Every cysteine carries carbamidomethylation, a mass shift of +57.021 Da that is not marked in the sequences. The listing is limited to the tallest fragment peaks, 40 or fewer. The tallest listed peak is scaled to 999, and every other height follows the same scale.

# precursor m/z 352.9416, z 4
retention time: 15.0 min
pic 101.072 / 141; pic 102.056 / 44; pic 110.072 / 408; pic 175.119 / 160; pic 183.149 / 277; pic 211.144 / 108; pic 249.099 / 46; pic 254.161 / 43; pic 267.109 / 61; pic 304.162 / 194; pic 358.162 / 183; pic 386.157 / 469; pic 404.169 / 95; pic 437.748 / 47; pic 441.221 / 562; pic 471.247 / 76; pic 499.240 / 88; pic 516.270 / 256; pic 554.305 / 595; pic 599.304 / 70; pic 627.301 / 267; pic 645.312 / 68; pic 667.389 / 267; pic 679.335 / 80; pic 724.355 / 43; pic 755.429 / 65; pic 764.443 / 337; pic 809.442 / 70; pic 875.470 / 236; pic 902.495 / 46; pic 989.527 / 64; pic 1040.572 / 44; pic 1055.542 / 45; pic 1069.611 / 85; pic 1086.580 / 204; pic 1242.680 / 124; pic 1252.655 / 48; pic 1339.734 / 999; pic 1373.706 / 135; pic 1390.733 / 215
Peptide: EHHIQPIIHER - 0.99
Modifications: none
Calculated monoisotopic mass: 1407.7371 Da
Share of listed intensity explained: 65%
Bonds covered: 8 of 10
Source protein: Uncharacterized protein (ACA1_139940, L8GGF0)
Position in protein: 109-119
Organism: Acanthamoeba castellanii
Precursor neutral mass: 1407.737 Da
Peak annotations:
pic 101.072 / 141 <Imm-Q>; pic 102.056 / 44 <a(1)>; pic 110.072 / 408 <Imm-H>; pic 175.119 / 160 <y(1)>; pic 183.149 / 277 <internal PI-CO>; pic 211.144 / 108 <internal PI>; pic 249.099 / 46 <b(2)-H2O>; pic 254.161 / 43 <none>; pic 267.109 / 61 <b(2)>; pic 304.162 / 194 <y(2)>; pic 358.162 / 183 <none>; pic 386.157 / 469 <b(3)-H2O>; pic 404.169 / 95 <b(3)>; pic 437.748 / 47 <y(7)-H2O++>; pic 441.221 / 562 <y(3)>; pic 471.247 / 76 <none>; pic 499.240 / 88 <b(4)-H2O>; pic 516.270 / 256 <internal HHIQ>; pic 554.305 / 595 <y(4)>; pic 599.304 / 70 <none>; pic 627.301 / 267 <b(5)-H2O>; pic 645.312 / 68 <b(5)>; pic 667.389 / 267 <y(5)>; pic 679.335 / 80 <none>; pic 724.355 / 43 <b(6)-H2O>; pic 755.429 / 65 <none>; pic 764.443 / 337 <y(6)>; pic 809.442 / 70 <none>; pic 875.470 / 236 <y(7)-NH3>; pic 902.495 / 46 <none>; pic 989.527 / 64 <none>; pic 1040.572 / 44 <none>; pic 1055.542 / 45 <none>; pic 1069.611 / 85 <none>; pic 1086.580 / 204 <none>; pic 1242.680 / 124 <none>; pic 1252.655 / 48 <none>; pic 1339.734 / 999 <none>; pic 1373.706 / 135 <none>; pic 1390.733 / 215 <none>

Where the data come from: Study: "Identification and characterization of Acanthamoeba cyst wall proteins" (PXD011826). The biological source of the sample is Acanthamoeba castellanii str. Neff. Recorded for this sample: strain: Neff; material: purified mature cyst walls. Enzymatic digestion was performed using trypsin.